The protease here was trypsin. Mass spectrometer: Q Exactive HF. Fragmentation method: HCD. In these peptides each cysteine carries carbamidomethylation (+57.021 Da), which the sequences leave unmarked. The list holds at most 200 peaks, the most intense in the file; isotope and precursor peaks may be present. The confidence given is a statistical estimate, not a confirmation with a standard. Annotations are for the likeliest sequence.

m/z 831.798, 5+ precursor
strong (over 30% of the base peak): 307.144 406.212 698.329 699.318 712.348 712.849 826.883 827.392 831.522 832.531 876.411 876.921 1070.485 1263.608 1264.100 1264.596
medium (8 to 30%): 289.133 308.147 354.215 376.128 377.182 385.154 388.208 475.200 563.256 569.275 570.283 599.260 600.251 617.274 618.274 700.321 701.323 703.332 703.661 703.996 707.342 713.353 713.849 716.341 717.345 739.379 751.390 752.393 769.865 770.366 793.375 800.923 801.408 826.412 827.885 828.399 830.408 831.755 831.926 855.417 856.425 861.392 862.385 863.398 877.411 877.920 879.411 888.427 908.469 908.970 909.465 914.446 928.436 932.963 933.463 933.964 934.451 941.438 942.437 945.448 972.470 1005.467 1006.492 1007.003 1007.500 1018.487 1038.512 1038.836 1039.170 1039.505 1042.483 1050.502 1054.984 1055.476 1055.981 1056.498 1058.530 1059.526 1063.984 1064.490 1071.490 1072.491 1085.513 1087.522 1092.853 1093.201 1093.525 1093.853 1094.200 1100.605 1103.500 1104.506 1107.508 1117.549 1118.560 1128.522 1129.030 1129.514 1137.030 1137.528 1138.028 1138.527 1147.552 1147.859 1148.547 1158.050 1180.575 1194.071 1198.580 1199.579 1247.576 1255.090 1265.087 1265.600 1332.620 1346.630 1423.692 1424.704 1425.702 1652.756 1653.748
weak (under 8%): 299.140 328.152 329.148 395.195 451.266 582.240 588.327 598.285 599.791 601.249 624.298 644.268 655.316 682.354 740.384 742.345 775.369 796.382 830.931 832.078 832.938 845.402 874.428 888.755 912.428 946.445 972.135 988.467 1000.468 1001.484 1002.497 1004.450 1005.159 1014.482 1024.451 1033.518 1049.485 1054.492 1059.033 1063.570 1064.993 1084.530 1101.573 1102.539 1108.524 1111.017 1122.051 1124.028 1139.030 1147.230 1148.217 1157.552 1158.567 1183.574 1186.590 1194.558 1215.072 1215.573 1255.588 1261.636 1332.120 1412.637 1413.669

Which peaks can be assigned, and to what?
  307.144 y2 +CK
  406.212 y3 +V
  569.275 y4 +Y
  682.354 y5 +L
  739.379 y6 +G
  826.412 y7 +S
  941.438 y8 +D
  1070.485 y9 +E
  1198.580 y10 +K
  599.791 y10++
  1423.692 y12 +PQ
  712.348 y12++
  769.865 y13++ +D
  1652.756 y14 +N
  826.883 y14++
  876.411 y15++ +V
  932.963 y16++ +I
  1006.492 y17++ +F
  1085.513 y19++ +GT
  1157.552 y21++ +GS
  1215.072 y22++ +D
  1263.608 y23++ +P
  1332.120 y24++ +H
  888.427 y24+++
  1038.512 y28+++
  1092.853 y29+++ +Y
  1147.230 y30+++ +Y
  617.274 b5
  716.341 b6 +V
  879.411 b7 +Y
  1042.483 b8 +Y
  289.133 y2-H2O
  1180.575 y10-H2O
  655.316 y11-NH3++
  703.332 y12-H2O++
  1255.090 y23-NH3++
  385.154 b3-NH3
  599.260 b5-H2O
  600.251 b5-NH3
  698.329 b6-H2O
  699.318 b6-NH3
  861.392 b7-H2O
  862.385 b7-NH3
  1024.451 b8-H2O
  855.417 b14-NH3++
  912.428 b15-H2O++
  1063.984 b19-NH3++
  1137.030 b20-H2O++
  1137.528 b20-NH3++
  1194.071 b21-NH3++
  329.148 int(VND)
  354.215 int(PQK)
  376.128 int(CTN)
  377.182 int(NVY)
  388.208 int(IHH)
  451.266 int(TVIH)
  475.200 int(CTNV)
  598.285 int(PQKED)
  308.147 y2 13C
  570.283 y4 13C
  601.249 b5-NH3 13C
  618.274 b5 13C
  700.321 b6-NH3 13C
  701.323 b6-NH3 13C2
  712.849 y12++ 13C
  713.353 y12++ 13C2
  713.849 y12++ 13C3
  717.345 b6 13C
  740.384 y6 13C
  770.366 y13++ 13C
  827.392 y14++ 13C
  888.755 y24+++ 13C
  933.463 y16++ 13C
  933.964 y16++ 13C2
  942.437 y8 13C
  1064.490 b19-NH3++ 13C
  1064.993 b19-NH3++ 13C2
  1071.490 y9 13C
  1072.491 y9 13C2
  1138.028 b20-NH3++ 13C
  1138.527 b20-NH3++ 13C2
  1139.030 b20-NH3++ 13C3
  1158.050 y21++ 13C
  1199.579 y10 13C
  1215.573 y22++ 13C
  1255.588 y23-NH3++ 13C
  1264.100 y23++ 13C
  1264.596 y23++ 13C2
  1265.087 y23++ 13C3
  1332.620 y24++ 13C
  1424.704 y12 13C
  1425.702 y12 13C2
  1653.748 y14 13C

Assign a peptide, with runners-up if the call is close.
QLCTNVYYTVIHHPDGSGTFIVNDPQKEDSGLYVCK - 99%

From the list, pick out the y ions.
y2, y3, y4, y5, y6, y7, y8, y9, y10, y12, y13, y14, y15, y16, y17, y19, y21, y22, y23, y24, y28, y29 and y30.

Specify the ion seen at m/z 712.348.
Identity of m/z 712.348: y12++ - the last 12 residues (PQKEDSGLYVCK), charge 2+.

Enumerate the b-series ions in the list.
b5, b6, b7 and b8.

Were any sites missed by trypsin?
The number of missed sites is 1: after K27.